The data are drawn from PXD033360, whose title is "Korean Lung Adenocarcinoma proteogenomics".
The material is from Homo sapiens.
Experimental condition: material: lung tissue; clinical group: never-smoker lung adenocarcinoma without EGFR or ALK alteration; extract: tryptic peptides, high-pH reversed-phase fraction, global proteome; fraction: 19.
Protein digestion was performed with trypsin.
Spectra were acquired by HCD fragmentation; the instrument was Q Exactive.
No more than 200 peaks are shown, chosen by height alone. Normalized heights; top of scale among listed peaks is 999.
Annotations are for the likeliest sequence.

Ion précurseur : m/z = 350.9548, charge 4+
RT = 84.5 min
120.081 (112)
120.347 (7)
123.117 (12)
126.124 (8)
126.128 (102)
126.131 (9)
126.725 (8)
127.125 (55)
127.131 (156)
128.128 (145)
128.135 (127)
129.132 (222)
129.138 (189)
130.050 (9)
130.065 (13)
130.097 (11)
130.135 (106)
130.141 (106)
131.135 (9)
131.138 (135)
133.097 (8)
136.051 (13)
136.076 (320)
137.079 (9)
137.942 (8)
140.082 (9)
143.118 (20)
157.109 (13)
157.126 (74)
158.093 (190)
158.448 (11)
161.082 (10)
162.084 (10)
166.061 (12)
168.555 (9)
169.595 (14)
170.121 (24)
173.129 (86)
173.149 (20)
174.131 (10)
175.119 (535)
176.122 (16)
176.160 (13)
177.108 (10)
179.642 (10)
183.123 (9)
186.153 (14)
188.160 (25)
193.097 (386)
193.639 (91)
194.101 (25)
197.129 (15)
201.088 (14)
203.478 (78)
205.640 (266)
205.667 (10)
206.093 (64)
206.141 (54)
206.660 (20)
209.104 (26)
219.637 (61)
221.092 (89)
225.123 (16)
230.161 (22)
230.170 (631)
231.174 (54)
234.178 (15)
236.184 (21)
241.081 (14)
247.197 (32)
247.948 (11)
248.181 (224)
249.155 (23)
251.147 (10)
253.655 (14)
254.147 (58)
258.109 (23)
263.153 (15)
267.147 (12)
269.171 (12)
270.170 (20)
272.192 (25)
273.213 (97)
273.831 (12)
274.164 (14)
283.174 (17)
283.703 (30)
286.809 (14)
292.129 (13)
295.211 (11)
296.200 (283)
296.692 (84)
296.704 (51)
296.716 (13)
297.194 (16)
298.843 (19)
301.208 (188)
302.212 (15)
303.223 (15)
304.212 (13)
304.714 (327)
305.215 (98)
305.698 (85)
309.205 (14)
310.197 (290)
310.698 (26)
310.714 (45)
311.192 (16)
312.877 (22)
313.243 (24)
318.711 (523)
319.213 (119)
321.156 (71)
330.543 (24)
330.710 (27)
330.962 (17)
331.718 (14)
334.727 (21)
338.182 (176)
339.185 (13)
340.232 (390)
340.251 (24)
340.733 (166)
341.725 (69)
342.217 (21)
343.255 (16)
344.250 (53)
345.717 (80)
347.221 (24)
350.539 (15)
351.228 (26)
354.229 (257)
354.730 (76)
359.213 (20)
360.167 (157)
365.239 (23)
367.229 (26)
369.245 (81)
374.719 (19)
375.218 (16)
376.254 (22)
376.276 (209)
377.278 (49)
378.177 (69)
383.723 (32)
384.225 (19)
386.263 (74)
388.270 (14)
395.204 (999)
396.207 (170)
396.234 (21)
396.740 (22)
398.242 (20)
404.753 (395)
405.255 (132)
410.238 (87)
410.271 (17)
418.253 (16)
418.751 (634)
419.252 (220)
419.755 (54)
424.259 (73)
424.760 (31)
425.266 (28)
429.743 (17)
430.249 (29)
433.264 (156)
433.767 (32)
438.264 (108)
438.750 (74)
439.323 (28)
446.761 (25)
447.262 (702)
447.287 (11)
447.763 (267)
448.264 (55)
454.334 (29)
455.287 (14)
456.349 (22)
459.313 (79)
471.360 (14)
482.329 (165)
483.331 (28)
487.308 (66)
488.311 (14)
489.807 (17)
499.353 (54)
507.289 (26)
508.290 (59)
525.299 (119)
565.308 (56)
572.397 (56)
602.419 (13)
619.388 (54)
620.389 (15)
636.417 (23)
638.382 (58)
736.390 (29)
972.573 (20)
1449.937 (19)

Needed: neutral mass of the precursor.
1399.790 Da; that is (m/z − 1.00728) times 4.

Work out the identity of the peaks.
175.119 [y1]; 338.182 [y2]; 169.595 [y2 2+]; 395.204 [y3]; 508.290 [y4]; 565.308 [y5]; 193.639 [b1 2+]; 499.353 [b2]; 636.417 [b3]; 318.711 [b3 2+]; 354.229 [b4 2+]; 418.751 [b5 2+]; 447.262 [b6 2+]; 157.109 [y1-H2O]; 158.093 [y1-NH3]; 321.156 [y2-NH3]; 161.082 [y2-NH3 2+]; 378.177 [y3-NH3]; 482.329 [b2-NH3]; 619.388 [b3-NH3]; 310.197 [b3-NH3 2+]; 345.717 [b4-NH3 2+]; 410.238 [b5-NH3 2+]; 438.750 [b6-NH3 2+]; 471.360 [a2]; 193.097 [internal GY-CO]; 201.088 [internal AE]; 209.104 [internal HA]; 221.092 [internal GY]; 258.109 [internal AEG]; 136.076 [imm(Y)]; 230.170 [tag ion]; 126.124 [tag reporter]; 126.128 [tag reporter]; 126.131 [tag reporter]; 127.125 [tag reporter]; 127.131 [tag reporter]; 128.128 [tag reporter]; 128.135 [tag reporter]; 129.132 [tag reporter]; 129.138 [tag reporter]; 130.135 [tag reporter]; 130.141 [tag reporter]; 131.135 [tag reporter]; 131.138 [tag reporter]; 137.079 [imm(Y) isotope]; 176.122 [y1 isotope]; 194.101 [internal GY-CO isotope]; 231.174 [tag ion isotope]; 310.698 [b3-NH3 2+ isotope]; 319.213 [b3 2+ isotope]; 339.185 [y2 isotope]; 354.730 [b4 2+ isotope]; 396.207 [y3 isotope]; 419.252 [b5 2+ isotope]; 419.755 [b5 2+ 2nd isotope]; 447.763 [b6 2+ isotope]; 448.264 [b6 2+ 2nd isotope]; 483.331 [b2-NH3 isotope]; 620.389 [b3-NH3 isotope]

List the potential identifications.
[TMT6plex]-RIHAEGLGYR (firm, 99%)

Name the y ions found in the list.
y1, y2, y3, y4 and y5.

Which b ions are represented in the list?
b1, b2, b3, b4, b5 and b6.